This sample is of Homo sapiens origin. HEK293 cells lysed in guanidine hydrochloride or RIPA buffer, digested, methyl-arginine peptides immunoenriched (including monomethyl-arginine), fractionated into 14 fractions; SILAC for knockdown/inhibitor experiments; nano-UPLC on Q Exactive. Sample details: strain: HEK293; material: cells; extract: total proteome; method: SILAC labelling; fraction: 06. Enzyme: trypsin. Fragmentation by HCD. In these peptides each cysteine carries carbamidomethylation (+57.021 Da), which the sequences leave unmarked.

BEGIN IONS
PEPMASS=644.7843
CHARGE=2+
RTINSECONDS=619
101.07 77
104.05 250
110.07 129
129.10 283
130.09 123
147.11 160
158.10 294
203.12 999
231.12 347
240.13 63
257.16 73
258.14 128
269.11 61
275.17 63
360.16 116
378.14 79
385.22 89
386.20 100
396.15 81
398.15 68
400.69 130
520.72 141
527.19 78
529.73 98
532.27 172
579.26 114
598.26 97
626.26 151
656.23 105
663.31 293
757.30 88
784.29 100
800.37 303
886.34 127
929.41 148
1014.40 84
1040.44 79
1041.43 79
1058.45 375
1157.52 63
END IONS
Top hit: MVEEHMEQQK (confident)
Modifications: none; Precursor mass error: -3.7 ppm; Intensity explained: 91%; Taxon: Homo sapiens; Neutral mass: 1287.554 Da; Order taken from the database: none
Fragment matches: 147.11 is y1, 275.17 is y2, 532.27 is y4, 663.31 is y5, 800.37 is y6, 400.69 is y6²⁺, 929.41 is y7, 1058.45 is y8, 529.73 is y8²⁺, 1157.52 is y9, 579.26 is y9²⁺, 231.12 is b2, 360.16 is b3, 626.26 is b5, 757.30 is b6, 886.34 is b7, 1014.40 is b8, 129.10 is y1-H2O, 130.09 is y1-NH3, 257.16 is y2-H2O, 258.14 is y2-NH3, 385.22 is y3-H2O, 386.20 is y3-NH3, 1040.44 is y8-H2O, 1041.43 is y8-NH3, 520.72 is y8-H2O²⁺, 203.12 is a2, 598.26 is a5, 269.11 is int(HM), 378.14 is int(EEH-H2O), 396.15 is int(EEH), 398.15 is int(EHM), 527.19 is int(EEHM), 101.07 is Imm-Q, 104.05 is Imm-M, 110.07 is Imm-H